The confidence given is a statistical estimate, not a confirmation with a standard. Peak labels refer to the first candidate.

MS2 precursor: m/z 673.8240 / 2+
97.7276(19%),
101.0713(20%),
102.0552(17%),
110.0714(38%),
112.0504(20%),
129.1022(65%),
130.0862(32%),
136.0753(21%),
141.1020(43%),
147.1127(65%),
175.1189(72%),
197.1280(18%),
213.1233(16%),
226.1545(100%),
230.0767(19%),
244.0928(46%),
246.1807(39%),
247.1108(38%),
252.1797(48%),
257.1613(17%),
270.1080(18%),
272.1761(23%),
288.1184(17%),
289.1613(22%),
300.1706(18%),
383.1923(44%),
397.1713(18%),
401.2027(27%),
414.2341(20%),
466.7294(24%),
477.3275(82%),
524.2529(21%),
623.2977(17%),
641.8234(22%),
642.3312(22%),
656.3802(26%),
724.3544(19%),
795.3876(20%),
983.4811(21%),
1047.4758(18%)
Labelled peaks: y(1) = 147.11, y(2) = 246.18, y(7) = 795.39, y(8) 2+ = 466.73, y(9) = 1047.48, b(2) = 300.17, b(5) = 623.30, y(1)-H2O = 129.10, y(1)-NH3 = 130.09, y(9)-CH4SO = 983.48, a(2) = 272.18, precursor-CH4SO 2+ = 641.82, immonium E = 102.06, immonium H = 110.07
Putative IDs:
1. LWDHATM[+15.9949]TEVK - almost certain, 99%
PTMs: oxidation on M7; Molecular formula: C59H91N15O19S; Monoisotopic mass: 1345.6336 Da; Error: -0.1 ppm; Bonds covered: 6 of 10; Protein match: Serine-threonine kinase receptor-associated protein (Strap, Q9Z1Z2); Species: Mus musculus

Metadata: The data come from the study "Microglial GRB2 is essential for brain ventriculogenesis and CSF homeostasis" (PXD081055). Species sampled: Mus musculus. Sample conditions: material: whole brain; genotype: wild type (Grb2 fl/fl control). Protease used: trypsin. Tandem mass spectra were obtained on Q Exactive Plus by means of HCD fragmentation.